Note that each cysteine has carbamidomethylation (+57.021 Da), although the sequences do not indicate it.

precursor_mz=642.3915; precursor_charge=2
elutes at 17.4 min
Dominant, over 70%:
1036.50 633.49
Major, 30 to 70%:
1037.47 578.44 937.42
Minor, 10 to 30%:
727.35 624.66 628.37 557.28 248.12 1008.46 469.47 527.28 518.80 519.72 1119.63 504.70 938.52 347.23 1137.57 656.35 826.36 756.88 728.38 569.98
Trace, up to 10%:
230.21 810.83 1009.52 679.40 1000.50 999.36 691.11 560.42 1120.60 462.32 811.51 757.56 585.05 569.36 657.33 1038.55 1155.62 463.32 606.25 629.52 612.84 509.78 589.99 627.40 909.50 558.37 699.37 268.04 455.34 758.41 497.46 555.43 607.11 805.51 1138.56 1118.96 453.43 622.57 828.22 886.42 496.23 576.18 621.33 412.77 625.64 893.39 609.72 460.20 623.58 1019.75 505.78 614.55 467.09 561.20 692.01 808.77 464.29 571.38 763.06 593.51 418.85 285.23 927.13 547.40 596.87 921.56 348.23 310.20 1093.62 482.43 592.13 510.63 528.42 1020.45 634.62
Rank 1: KRLEEAPLVTK [99%]
Modifications: none; Calculated mass: 1282.7609 Da; Error: +5.9 ppm; Share of listed intensity explained: 56%; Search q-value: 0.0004; Organism: Homo sapiens; Neutral mass: 1282.768 Da; Order not fixed by the main ion series: none
Assignments: 1036.50 b9; 633.49 precursor-H2O++; 1037.47 b9 isotope; 578.44 y10++; 937.42 b8; 727.35 b6; 628.37 y6; 557.28 y5; 248.12 y2; 469.47 b8++; 527.28 b4; 518.80 b9++; 1119.63 b10-H2O; 938.52 b8 isotope; 347.23 y3; 1137.57 b10; 656.35 b5; 728.38 b6 isotope; 1155.62 y10; 629.52 y6 isotope; 909.50 a8; 558.37 y5 isotope; 699.37 a6; 268.04 b2-NH3; 886.42 y8; 460.20 y4; 285.23 b2; 528.42 b4 isotope

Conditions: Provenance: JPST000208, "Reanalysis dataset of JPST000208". Derived from Homo sapiens. Recorded for this sample: material: cultured cells; health: colorectal cancer; mixed cell lines: SW480 (non-metastatic) and SW620 (metastatic). Cleavage enzyme: trypsin. The mass spectrometer used for acquisition was LTQ Orbitrap Velos. Low-resolution MS/MS; allow 0.5 m/z on fragment masses.